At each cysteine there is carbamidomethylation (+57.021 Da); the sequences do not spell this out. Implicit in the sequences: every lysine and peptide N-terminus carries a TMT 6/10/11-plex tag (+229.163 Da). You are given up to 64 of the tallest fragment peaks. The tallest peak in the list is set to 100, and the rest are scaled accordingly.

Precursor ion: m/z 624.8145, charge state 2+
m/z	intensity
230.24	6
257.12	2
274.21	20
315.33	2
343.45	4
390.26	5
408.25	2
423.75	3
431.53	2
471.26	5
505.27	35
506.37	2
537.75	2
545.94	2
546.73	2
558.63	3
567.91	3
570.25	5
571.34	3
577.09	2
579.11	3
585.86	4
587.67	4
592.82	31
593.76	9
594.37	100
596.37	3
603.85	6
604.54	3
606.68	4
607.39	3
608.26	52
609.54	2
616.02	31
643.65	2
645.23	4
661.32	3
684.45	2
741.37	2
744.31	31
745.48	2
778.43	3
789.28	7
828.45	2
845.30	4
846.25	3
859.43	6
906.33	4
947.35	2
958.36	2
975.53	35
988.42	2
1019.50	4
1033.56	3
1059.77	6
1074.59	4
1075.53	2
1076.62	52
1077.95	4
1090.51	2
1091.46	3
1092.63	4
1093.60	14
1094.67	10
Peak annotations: y2 = 274.21; b1 = 390.26; b2 = 505.27; b2 M+1 = 506.37; y5-H2O = 570.25; prec-H2O^2 = 616.02; y6 = 645.23; b4 = 661.32; y7 = 744.31; y7 M+1 = 745.48; b5 = 789.28; b6-H2O = 828.45; y8 = 859.43; b7-NH3 = 958.36; b7 = 975.53; b8 = 1074.59; b8 M+1 = 1075.53
Candidate: CDVGQGEVR, high, 99%
Calculated monoisotopic mass: 1247.6131 Da
Share of listed intensity explained: 34%
Bond coverage: 7 of 8
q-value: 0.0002
Observed mass: 1247.614 Da

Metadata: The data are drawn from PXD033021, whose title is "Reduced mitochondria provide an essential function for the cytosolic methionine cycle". The analysed material came from Paratrimastix pyriformis. The digest was prepared with trypsin. Data were collected with CID fragmentation on Orbitrap Fusion. Fragment tolerance: 0.5 m/z.